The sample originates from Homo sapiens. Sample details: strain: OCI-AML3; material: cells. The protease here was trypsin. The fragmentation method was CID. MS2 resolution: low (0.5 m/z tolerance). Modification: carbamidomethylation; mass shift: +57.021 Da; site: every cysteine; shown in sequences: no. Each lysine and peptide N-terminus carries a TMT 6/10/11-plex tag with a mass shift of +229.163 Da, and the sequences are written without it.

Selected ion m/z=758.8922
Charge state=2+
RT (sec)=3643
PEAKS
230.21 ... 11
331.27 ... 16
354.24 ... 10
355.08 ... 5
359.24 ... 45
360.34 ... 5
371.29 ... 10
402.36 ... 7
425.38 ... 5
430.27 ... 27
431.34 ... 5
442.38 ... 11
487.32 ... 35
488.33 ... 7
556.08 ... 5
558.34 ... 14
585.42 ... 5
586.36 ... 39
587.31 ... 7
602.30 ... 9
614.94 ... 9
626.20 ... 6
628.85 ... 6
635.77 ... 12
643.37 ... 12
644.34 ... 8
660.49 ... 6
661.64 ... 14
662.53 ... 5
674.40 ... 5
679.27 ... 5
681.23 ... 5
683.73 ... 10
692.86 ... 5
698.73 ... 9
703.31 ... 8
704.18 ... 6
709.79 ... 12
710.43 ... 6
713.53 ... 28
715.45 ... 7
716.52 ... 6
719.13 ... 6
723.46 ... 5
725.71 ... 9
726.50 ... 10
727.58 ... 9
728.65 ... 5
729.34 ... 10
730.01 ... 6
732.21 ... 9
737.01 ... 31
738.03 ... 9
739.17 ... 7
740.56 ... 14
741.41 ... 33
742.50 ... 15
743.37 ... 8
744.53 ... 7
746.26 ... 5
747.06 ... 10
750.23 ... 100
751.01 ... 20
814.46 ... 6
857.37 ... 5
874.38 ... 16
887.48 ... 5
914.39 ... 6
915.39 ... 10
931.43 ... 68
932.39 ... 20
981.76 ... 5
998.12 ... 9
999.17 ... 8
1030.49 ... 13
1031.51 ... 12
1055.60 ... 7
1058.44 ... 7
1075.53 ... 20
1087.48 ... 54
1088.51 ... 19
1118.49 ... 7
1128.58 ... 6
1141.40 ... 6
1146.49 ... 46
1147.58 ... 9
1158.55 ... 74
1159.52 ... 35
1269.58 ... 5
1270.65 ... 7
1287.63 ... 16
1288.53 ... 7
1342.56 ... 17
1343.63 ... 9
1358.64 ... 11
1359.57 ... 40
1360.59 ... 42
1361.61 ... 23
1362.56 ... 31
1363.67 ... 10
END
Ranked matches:
  EAGVGNGTCAPVR	secure
Monoisotopic mass: 1515.7667 Da | Precursor error: +2.1 ppm | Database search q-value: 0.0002 | From protein: m7GpppX diphosphatase (DCPS, Q96C86) | Species: Homo sapiens | Residues whose order the peaks leave open: N6-G7, P11-V12
Peak annotations:
- a1, 331.27
- y3-NH3, 354.24
- b1, 359.24
- b1 iso1, 360.34
- y3, 371.29
- a2, 402.36
- b2, 430.27
- b2 iso1, 431.34
- y4, 442.38
- b3, 487.32
- b3 iso1, 488.33
- a4, 558.34
- b4, 586.36
- b4 iso1, 587.31
- y5, 602.30
- b5, 643.37
- y6, 703.31
- prec-H2O 2+, 750.23
- b7, 814.46
- y8-NH3, 857.37
- y8, 874.38
- a8, 887.48
- y9-NH3, 914.39
- b8, 915.39
- y9, 931.43
- y9 iso1, 932.39
- y10, 1030.49
- b9-NH3, 1058.44
- b9, 1075.53
- y11, 1087.48
- y11 iso1, 1088.51
- a10, 1118.49
- b10-H2O, 1128.58
- b10, 1146.49
- b10 iso1, 1147.58
- y12, 1158.55
- y12 iso1, 1159.52
- b12, 1342.56
- b12 iso1, 1343.63